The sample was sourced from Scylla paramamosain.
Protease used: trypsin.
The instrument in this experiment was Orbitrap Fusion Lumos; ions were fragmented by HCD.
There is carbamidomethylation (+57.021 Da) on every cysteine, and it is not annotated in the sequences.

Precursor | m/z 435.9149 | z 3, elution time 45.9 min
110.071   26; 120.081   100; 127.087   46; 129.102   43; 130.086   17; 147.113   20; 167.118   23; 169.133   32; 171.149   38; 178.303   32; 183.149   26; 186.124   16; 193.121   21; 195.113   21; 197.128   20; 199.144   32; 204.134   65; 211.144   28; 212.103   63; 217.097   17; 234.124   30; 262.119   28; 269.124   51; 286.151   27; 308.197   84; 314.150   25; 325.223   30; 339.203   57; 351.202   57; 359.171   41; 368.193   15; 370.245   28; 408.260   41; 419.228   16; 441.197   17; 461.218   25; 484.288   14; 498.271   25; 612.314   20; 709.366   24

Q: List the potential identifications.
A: VVK[Carbamyl]NLPNFFGK
Chance of being right: 85%
Lower-ranked matches: other (15%)

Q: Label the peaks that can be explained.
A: y(1) = 147.11 | y(2) = 204.13 | y(3) = 351.20 | y(4) = 498.27 | y(5) = 612.31 | y(6) = 709.37 | b(2) = 199.14 | b(3) = 370.25 | b(4) = 484.29 | y(1)-H2O = 129.10 | y(1)-NH3 = 130.09 | y(2)-H2O = 186.12 | b(6)-NH3++ = 339.20 | a(2) = 171.15 | internal PNF = 359.17 | Imm-F = 120.08

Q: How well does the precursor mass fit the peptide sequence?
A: The deviation from the calculated m/z of 435.9153 is -0.9 ppm.

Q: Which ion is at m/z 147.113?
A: The m/z 147.113 peak is y(1), meaning the last residue (K), charge 1+.

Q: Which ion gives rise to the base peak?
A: That's Imm-F at m/z 120.081, in other words the immonium ion of phenylalanine.